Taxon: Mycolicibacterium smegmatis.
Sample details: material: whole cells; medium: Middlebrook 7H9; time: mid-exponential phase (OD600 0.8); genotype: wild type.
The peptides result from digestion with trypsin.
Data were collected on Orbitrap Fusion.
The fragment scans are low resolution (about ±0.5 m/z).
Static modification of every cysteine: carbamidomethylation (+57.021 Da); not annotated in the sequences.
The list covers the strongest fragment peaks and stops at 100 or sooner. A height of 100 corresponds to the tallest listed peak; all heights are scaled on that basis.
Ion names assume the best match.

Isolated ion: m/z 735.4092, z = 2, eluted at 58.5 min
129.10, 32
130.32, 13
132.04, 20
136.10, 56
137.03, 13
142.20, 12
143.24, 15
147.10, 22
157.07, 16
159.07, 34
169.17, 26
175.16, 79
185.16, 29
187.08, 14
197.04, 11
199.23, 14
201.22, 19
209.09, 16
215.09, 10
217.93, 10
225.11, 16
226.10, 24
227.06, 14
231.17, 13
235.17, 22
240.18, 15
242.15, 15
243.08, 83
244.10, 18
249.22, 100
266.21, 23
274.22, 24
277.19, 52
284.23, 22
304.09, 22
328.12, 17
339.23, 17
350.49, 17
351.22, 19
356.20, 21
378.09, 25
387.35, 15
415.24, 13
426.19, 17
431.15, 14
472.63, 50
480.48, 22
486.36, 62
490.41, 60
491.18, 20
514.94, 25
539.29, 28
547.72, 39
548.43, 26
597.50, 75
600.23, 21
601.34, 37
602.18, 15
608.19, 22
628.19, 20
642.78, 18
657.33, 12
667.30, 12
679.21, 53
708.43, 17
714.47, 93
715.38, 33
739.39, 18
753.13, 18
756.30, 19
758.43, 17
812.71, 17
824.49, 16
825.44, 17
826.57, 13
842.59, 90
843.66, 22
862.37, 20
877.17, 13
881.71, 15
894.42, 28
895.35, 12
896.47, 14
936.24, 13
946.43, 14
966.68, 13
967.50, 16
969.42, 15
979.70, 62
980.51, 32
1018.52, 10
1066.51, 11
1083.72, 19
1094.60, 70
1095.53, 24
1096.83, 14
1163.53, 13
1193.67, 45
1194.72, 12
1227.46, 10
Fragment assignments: imm(Y) (136.10), y1 (175.16), a2 (249.22), y2 (274.22), b2 (277.19), y3 (387.35), y4 (486.36), y8(2+) (490.41), y9(2+) (547.72), y10(2+) (597.50), y5 (601.34), y5 isotope (602.18), b5 (628.19), y11(2+) (679.21), y6 (714.47), y6 isotope (715.38), b6-NH3 (739.39), b6 (756.30), y7-H2O (824.49), y7 (842.59), y7 isotope (843.66), b8-NH3 (967.50), y8 (979.70), y8 isotope (980.51), b9-NH3 (1066.51), y9 (1094.60), y9 isotope (1095.53), y10 (1193.67), y10 isotope (1194.72)
Suggested sequence: LYVDHQLDVIVR
ID confidence: 99%
Modified residues: none | Monoisotopic mass: 1468.8038 Da | Share of listed intensity explained: 48% | Bond coverage: 11 of 11 | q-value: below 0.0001 | Protein match: DNA gyrase subunit A (gyrA, P48354) | Neutral mass: 1468.804 Da | Order taken from the database: none